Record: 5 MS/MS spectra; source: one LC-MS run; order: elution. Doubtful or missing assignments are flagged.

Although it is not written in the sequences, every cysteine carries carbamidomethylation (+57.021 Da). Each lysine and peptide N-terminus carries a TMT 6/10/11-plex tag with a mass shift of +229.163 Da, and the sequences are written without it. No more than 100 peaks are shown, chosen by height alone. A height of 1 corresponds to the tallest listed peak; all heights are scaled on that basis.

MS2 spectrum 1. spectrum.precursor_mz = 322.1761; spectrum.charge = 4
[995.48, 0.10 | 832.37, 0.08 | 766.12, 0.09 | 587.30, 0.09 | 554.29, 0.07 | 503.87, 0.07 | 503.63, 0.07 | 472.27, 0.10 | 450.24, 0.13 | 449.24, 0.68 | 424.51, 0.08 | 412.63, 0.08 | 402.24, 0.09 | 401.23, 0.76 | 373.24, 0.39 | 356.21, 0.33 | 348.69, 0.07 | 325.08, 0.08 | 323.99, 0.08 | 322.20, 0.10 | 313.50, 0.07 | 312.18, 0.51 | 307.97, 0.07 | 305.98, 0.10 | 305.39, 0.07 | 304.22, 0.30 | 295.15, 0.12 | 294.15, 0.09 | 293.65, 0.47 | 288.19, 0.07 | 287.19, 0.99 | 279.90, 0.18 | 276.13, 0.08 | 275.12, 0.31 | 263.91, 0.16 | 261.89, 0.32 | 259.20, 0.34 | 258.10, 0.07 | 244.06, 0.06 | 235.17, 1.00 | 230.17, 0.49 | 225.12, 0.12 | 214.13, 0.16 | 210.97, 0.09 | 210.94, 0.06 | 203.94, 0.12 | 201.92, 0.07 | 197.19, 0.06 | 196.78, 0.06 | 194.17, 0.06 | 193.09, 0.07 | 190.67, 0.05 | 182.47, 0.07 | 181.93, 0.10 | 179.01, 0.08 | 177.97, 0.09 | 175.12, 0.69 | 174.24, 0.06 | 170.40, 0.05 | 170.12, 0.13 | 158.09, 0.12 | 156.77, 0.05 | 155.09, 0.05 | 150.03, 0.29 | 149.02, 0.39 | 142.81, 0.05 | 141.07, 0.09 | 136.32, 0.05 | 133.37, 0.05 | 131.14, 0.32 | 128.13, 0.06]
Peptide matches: {"GNAGGLHHHR selected as M+1": "90%"}
Source protein: Large ribosomal subunit protein uL15 (RPL27A, P46776)
Identified fragments: 175.12 [y(1)]; 312.18 [y(2)]; 449.24 [y(3)]; 225.12 [y(3)^2]; 293.65 [y(4)^2]; 287.19 [b(1)]; 401.23 [b(2)]; 472.27 [b(3)]; 158.09 [y(1)-NH3]; 295.15 [y(2)-NH3]; 259.20 [a(1)]; 373.24 [a(2)]; 275.12 [internal HH]; 230.17 [intact tag]; 128.13 [reporter ion]; 131.14 [reporter ion]; 288.19 [b(1) M+1]; 294.15 [y(4)^2 M+1]; 402.24 [b(2) M+1]; 450.24 [y(3) M+1]

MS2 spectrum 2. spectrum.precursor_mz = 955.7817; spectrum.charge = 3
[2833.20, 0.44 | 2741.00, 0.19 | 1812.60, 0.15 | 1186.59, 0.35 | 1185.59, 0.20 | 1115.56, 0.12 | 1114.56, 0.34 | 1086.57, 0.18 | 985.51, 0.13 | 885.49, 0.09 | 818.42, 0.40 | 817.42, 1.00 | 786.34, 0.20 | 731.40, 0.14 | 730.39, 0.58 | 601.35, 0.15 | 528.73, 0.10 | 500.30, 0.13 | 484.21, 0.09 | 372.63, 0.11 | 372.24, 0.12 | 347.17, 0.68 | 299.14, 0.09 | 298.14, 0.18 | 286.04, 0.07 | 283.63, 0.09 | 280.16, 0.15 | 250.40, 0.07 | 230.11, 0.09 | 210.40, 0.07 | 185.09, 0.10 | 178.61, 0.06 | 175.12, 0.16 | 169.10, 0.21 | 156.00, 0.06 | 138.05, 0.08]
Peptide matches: {"AAQTESPAEAPSLTQESSP(ox)GSMDGDR selected as M+1": "65%", "AAQTESPAEAPSLTQESSPGSM(ox)DGDR selected as M+1": "20%"}
The site of the modification is ambiguous.
Source protein: KN motif and ankyrin repeat domain-containing protein 3 (KANK3, Q6NY19)
Identified fragments, assuming the first: 175.12 [y(1)]; 347.17 [y(3)]; 372.24 [b(2)]; 500.30 [b(3)]; 601.35 [b(4)]; 730.39 [b(5)]; 817.42 [b(6)]; 985.51 [b(8)]; 1114.56 [b(9)]; 1185.59 [b(10)]; 1086.57 [a(9)]; 169.10 [internal PA]; 185.09 [internal SP]; 230.11 [internal QT]; 298.14 [internal PAE]; 731.40 [b(5) M+1]; 818.42 [b(6) M+1]; 1115.56 [b(9) M+1]; 1186.59 [b(10) M+1]

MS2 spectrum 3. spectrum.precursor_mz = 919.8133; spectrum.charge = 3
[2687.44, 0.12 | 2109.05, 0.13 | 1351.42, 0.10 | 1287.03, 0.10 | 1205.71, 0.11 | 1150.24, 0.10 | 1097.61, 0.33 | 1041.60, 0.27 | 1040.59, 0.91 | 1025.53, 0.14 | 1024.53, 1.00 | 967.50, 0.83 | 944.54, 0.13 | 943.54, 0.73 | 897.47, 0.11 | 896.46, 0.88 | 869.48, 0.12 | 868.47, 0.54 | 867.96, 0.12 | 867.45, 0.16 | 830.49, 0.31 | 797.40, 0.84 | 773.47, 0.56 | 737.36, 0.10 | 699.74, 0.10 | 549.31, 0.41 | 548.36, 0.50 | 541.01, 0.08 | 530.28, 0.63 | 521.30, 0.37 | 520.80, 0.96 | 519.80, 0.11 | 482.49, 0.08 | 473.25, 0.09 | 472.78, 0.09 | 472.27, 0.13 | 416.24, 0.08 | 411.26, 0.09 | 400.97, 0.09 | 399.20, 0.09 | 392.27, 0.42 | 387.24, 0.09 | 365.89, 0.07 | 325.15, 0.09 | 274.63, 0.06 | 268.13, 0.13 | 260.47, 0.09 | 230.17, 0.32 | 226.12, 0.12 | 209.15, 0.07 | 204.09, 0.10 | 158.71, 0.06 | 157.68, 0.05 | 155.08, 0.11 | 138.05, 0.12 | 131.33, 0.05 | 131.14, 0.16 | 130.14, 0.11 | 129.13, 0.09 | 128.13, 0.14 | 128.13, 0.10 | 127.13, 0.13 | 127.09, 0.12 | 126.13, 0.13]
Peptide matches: {"GEGGPP(ox)GVAGPP(ox)GGSGPAGPP(ox)GP(ox)QGVK": "35%"}
Identified fragments: 773.47 [y(5)]; 387.24 [y(5)^2]; 830.49 [y(6)]; 943.54 [y(7)]; 472.27 [y(7)^2]; 1040.59 [y(8)]; 520.80 [y(8)^2]; 1097.61 [y(9)]; 549.31 [y(9)^2]; 867.45 [y(17)^2]; 416.24 [b(2)]; 473.25 [b(3)]; 530.28 [b(4)]; 797.40 [b(7)]; 896.46 [b(8)]; 967.50 [b(9)]; 1024.53 [b(10)]; 868.47 [a(8)]; 127.09 [internal GP-CO]; 155.08 [internal GP]; 226.12 [internal AGP]; 268.13 [internal GPP(ox)]; 325.15 [internal GGPP(ox)]; 230.17 [intact tag]; 126.13 [reporter ion]; 127.13 [reporter ion]; 128.13 [reporter ion]; 128.13 [reporter ion]; 129.13 [reporter ion]; 130.14 [reporter ion]; 131.14 [reporter ion]; 472.78 [y(7)^2 M+1]; 521.30 [y(8)^2 M+1]; 867.96 [y(17)^2 M+1]; 869.48 [a(8) M+1]; 897.47 [b(8) M+1]; 944.54 [y(7) M+1]; 1025.53 [b(10) M+1]; 1041.60 [y(8) M+1]

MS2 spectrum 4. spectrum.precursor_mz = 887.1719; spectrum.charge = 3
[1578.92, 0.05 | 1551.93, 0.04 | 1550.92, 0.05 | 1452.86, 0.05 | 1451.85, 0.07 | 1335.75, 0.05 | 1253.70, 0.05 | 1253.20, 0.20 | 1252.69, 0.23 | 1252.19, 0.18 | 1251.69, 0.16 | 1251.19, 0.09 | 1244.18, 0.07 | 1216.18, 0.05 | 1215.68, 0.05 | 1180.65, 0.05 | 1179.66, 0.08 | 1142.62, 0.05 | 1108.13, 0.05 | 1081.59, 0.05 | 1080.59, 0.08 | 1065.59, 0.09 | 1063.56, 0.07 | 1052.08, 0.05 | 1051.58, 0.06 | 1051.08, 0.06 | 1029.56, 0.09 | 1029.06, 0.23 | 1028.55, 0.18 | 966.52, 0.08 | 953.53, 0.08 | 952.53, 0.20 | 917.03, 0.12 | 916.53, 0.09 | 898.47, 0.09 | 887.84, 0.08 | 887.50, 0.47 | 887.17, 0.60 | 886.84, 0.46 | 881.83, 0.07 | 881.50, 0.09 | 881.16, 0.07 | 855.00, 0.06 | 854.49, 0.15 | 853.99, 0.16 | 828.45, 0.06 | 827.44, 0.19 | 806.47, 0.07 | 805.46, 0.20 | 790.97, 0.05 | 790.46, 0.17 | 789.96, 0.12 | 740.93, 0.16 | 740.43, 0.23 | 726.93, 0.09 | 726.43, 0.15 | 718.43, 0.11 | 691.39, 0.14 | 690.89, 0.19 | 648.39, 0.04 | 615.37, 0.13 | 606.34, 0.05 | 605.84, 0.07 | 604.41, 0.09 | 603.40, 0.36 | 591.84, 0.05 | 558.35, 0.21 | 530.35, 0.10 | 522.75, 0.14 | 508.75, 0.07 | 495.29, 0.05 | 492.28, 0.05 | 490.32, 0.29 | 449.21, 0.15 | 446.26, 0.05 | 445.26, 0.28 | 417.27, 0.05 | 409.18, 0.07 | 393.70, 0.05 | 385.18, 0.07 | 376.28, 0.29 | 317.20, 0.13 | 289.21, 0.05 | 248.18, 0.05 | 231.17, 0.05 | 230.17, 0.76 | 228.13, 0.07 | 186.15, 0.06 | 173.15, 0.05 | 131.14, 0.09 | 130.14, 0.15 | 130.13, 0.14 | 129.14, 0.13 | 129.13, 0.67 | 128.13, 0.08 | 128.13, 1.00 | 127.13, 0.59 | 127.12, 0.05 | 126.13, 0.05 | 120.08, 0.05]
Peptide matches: {"SQIGPDRVQIGVVQFSDINK selected as M+1": "99%"}
Source protein: Collagen alpha-6(VI) chain (COL6A6, A6NMZ7)
Identified fragments: 376.28 [y(1)]; 490.32 [y(2)]; 603.40 [y(3)]; 718.43 [y(4)]; 805.46 [y(5)]; 952.53 [y(6)]; 1080.59 [y(7)]; 1179.66 [y(8)]; 1335.75 [y(10)]; 916.53 [y(14)^2]; 1051.08 [y(17)^2]; 317.20 [b(1)]; 445.26 [b(2)]; 558.35 [b(3)]; 615.37 [b(4)]; 827.44 [b(6)]; 492.28 [b(7)^2]; 605.84 [b(9)^2]; 690.89 [b(11)^2]; 740.43 [b(12)^2]; 1578.92 [b(13)]; 789.96 [b(13)^2]; 853.99 [b(14)^2]; 1028.55 [b(17)^2]; 1063.56 [y(7)-NH3]; 966.52 [b(7)-NH3]; 1065.59 [b(8)-NH3]; 289.21 [a(1)]; 417.27 [a(2)]; 530.35 [a(3)]; 1550.92 [a(13)]; 881.16 [parent-NH3^3]; 886.84 [parent^3]; 228.13 [internal VQ]; 120.08 [imm F]; 230.17 [intact tag]; 126.13 [reporter ion]; 127.12 [reporter ion]; 127.13 [reporter ion]; 128.13 [reporter ion]; 128.13 [reporter ion]; 129.13 [reporter ion]; 129.14 [reporter ion]; 130.13 [reporter ion]; 130.14 [reporter ion]; 131.14 [reporter ion]; 231.17 [intact tag M+1]; 446.26 [b(2) M+1]; 604.41 [y(3) M+1]; 606.34 [b(9)^2 M+1]; 691.39 [b(11)^2 M+1]; 740.93 [b(12)^2 M+1]; 790.46 [b(13)^2 M+1]; 790.97 [b(13)^2 M+2]; 806.47 [y(5) M+1]; 828.45 [b(6) M+1]; 854.49 [b(14)^2 M+1]; 855.00 [b(14)^2 M+2]; 881.50 [parent-NH3^3 M+1]; 881.83 [parent-NH3^3 M+2]; 887.17 [parent^3 M+1]; 887.50 [parent^3 M+2]; 887.84 [parent^3 M+3]; 917.03 [y(14)^2 M+1]; 953.53 [y(6) M+1]; 1029.06 [b(17)^2 M+1]; 1029.56 [b(17)^2 M+2]; 1051.58 [y(17)^2 M+1]; 1052.08 [y(17)^2 M+2]; 1081.59 [y(7) M+1]; 1180.65 [y(8) M+1]; 1551.93 [a(13) M+1]

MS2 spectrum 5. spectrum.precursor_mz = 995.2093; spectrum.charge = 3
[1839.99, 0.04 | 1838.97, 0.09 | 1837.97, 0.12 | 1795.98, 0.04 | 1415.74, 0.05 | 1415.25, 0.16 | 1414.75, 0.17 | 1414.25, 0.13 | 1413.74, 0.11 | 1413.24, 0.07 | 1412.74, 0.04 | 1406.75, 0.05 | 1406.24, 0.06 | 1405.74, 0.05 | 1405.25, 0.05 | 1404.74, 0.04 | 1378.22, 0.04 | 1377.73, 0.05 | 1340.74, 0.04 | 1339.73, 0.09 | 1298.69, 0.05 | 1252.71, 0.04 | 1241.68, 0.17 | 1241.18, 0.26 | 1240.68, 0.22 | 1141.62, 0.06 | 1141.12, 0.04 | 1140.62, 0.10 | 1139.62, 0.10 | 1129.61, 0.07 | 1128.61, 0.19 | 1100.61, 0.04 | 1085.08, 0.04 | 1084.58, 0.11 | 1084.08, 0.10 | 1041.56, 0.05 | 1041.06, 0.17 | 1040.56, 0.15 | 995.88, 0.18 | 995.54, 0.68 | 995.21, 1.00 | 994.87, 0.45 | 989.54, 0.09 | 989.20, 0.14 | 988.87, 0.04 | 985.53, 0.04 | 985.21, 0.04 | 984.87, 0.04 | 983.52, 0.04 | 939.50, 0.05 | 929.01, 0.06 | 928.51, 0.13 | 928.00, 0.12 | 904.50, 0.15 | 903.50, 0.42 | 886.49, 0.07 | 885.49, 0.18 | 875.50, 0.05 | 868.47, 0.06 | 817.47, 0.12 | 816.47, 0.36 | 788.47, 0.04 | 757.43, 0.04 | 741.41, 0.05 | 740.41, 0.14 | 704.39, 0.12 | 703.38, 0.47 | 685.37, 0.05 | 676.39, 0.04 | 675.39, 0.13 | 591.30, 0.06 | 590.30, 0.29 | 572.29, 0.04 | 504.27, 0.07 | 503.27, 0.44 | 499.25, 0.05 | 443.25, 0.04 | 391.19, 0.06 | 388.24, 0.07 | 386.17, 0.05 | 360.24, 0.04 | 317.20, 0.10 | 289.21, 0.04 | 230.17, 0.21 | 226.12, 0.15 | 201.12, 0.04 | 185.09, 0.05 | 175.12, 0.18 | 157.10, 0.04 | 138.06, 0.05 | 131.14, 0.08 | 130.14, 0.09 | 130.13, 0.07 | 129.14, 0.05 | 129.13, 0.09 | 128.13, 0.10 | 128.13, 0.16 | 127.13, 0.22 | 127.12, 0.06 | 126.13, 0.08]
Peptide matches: {"SADSLLSPQPSSNLSLSLAQPLRSER selected as M+1": "99%"}
Source protein: Nesprin-1 (SYNE1, Q8NF91)
Identified fragments: 175.12 [y(1)]; 391.19 [y(3)]; 757.43 [y(6)]; 885.49 [y(7)]; 443.25 [y(7)^2]; 928.00 [y(17)^2]; 1040.56 [y(19)^2]; 1084.08 [y(20)^2]; 1140.62 [y(21)^2]; 1240.68 [y(23)^2]; 317.20 [b(1)]; 388.24 [b(2)]; 503.27 [b(3)]; 590.30 [b(4)]; 703.38 [b(5)]; 816.47 [b(6)]; 903.50 [b(7)]; 1128.61 [b(9)]; 1404.74 [b(25)^2]; 740.41 [y(6)-NH3]; 868.47 [y(7)-NH3]; 939.50 [y(8)-NH3]; 1139.62 [y(10)-NH3]; 1252.71 [y(11)-NH3]; 1339.73 [y(12)-NH3]; 1837.97 [y(17)-NH3]; 983.52 [y(18)-NH3^2]; 572.29 [b(4)-H2O]; 685.37 [b(5)-H2O]; 289.21 [a(1)]; 360.24 [a(2)]; 675.39 [a(5)]; 788.47 [a(6)]; 875.50 [a(7)]; 1100.61 [a(9)]; 988.87 [parent-H2O^3]; 989.20 [parent-NH3^3]; 994.87 [parent^3]; 157.10 [internal SP-CO]; 185.09 [internal SP]; 201.12 [internal SL]; 226.12 [internal PQ]; 386.17 [internal PSSN]; 499.25 [internal PSSNL]; 230.17 [intact tag]; 126.13 [reporter ion]; 127.12 [reporter ion]; 127.13 [reporter ion]; 128.13 [reporter ion]; 128.13 [reporter ion]; 129.13 [reporter ion]; 129.14 [reporter ion]; 130.13 [reporter ion]; 130.14 [reporter ion]; 131.14 [reporter ion]; 504.27 [b(3) M+1]; 591.30 [b(4) M+1]; 676.39 [a(5) M+1]; 704.39 [b(5) M+1]; 741.41 [y(6)-NH3 M+1]; 817.47 [b(6) M+1]; 886.49 [y(7) M+1]; 904.50 [b(7) M+1]; 928.51 [y(17)^2 M+1]; 929.01 [y(17)^2 M+2]; 989.54 [parent-NH3^3 M+1]; 995.21 [parent^3 M+1]; 995.54 [parent^3 M+2]; 995.88 [parent^3 M+3]; 1041.06 [y(19)^2 M+1]; 1041.56 [y(19)^2 M+2]; 1084.58 [y(20)^2 M+1]; 1085.08 [y(20)^2 M+2]; 1129.61 [b(9) M+1]; 1141.12 [y(21)^2 M+1]; 1141.62 [y(21)^2 M+2]; 1241.18 [y(23)^2 M+1]; 1241.68 [y(23)^2 M+2]; 1340.74 [y(12)-NH3 M+1]; 1405.25 [b(25)^2 M+1]; 1405.74 [b(25)^2 M+2]; 1406.24 [b(25)^2 M+3]; 1838.97 [y(17)-NH3 M+1]; 1839.99 [y(17)-NH3 M+2]

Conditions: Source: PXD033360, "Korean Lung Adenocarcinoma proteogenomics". organism=Homo sapiens. Sample conditions: material: lung tissue; clinical group: never-smoker lung adenocarcinoma without EGFR or ALK alteration; extract: tryptic peptides, high-pH reversed-phase fraction, global proteome; fraction: 4. Proteolytic enzyme: trypsin. The instrument in this experiment was Q Exactive; ions were fragmented by HCD.